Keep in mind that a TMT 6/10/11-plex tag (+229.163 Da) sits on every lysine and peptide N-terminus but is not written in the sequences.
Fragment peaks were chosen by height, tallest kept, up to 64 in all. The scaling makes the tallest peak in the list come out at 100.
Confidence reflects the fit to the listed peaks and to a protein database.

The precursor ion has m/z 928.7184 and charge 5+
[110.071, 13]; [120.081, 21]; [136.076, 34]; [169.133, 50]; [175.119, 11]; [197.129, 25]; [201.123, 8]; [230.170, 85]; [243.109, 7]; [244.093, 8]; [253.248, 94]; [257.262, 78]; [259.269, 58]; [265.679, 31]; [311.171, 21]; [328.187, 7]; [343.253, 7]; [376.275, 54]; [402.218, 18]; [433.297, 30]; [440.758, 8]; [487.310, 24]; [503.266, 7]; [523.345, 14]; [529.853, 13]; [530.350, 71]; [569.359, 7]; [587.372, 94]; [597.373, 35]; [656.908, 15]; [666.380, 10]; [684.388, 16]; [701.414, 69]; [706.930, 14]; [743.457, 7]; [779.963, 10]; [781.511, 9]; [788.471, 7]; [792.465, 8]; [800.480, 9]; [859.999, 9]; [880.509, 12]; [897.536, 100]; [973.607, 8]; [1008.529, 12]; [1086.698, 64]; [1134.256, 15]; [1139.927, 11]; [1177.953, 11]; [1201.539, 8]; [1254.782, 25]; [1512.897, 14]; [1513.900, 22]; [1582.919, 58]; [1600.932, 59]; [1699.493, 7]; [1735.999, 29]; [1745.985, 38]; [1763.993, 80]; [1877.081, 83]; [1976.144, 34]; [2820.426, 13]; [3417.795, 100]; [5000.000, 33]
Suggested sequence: GDTIKLPAGTTSYLVNQDDEEDLRLVDLVIPVNGPGK
Probability: 99%
Modifications: only the fixed ones; Elemental formula: C197[13C]12H343N48[15N]3O66; Theoretical neutral mass: 4638.5365 Da; Bonds covered: 20 of 36; Precursor neutral mass: 4638.556 Da
Peak identities:
- 897.536: y7+
- 3417.795: b27+
- 587.372: y4+
- 230.170: tag ion
- 1877.081: b14+
- 1763.993: b13+
- 530.350: y3+
- 701.414: y5+
- 1086.698: b6+
- 1600.932: b12+
- 1582.919: b12-H2O+
- 376.275: y1+
- 169.133: int PV-CO
- 1745.985: b13-H2O+
- 136.076: immonium Y
- 1976.144: b15+
- 265.679: y3++
- 433.297: y2+
- 1735.999: a13+
- 1254.782: b8+
- 197.129: int PV
- 487.310: b5++
- 1513.900: b11+
- 311.171: int PVN
- 402.218: b2+
- 684.388: y5-NH3+
- 706.930: b10++
- 880.509: y7-NH3+
- 1139.927: b27+++
- 800.480: y6+
- 973.607: b5+
- 440.758: y7-NH3++
- 244.093: int QD
- 503.266: b3+
- 569.359: y14+++
- 243.109: int NQ
- 328.187: int LVD

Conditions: The sample was sourced from Lathyrus oleraceus subsp. oleraceus. Digestion was done with trypsin. The peptides were measured on Q Exactive.